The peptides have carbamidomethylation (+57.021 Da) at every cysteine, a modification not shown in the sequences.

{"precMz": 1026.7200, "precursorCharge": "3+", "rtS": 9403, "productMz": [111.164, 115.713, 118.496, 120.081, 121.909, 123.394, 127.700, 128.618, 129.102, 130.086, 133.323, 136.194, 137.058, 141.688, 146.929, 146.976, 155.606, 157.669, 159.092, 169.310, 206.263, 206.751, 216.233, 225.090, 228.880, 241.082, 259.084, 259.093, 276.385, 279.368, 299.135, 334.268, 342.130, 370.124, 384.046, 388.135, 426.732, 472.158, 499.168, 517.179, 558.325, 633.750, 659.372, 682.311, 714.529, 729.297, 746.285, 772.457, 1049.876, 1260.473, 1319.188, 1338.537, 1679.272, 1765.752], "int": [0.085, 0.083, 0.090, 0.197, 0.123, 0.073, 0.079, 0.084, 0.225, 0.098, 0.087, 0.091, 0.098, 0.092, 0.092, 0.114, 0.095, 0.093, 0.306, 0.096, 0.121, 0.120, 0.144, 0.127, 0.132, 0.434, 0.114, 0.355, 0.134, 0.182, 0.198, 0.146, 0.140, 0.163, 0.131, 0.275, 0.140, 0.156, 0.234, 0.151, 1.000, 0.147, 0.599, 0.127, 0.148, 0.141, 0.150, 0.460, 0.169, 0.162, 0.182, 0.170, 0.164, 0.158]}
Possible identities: {"EEEEEEEECEDS[Phospho]DDDGGGWITPSNIK": "60%"}
Observed mass: 3077.138 Da
Peaks accounted for:
mz,ion
129.10,y1-H2O
130.09,y1-NH3
159.09,imm W
241.08,b2-H2O
259.09,b2
299.14,PSN internal
370.12,b3-H2O
388.14,b3
499.17,b4-H2O
517.18,b4
558.33,y5
659.37,y6
772.46,y7

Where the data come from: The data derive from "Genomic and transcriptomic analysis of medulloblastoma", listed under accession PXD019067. The specimen is from Mus musculus. The study asks how loss of the nuclear-envelope phosphatase CTDNEP1 drives MYC-amplified medulloblastoma. Label-free phosphoproteomics compared primary cerebellar neural progenitor cells from Ctdnep1 conditional knockout mice with control mice to find candidate CTDNEP1 substrates. Peptides were produced with trypsin as the protease. These spectra were measured on LTQ Orbitrap Elite.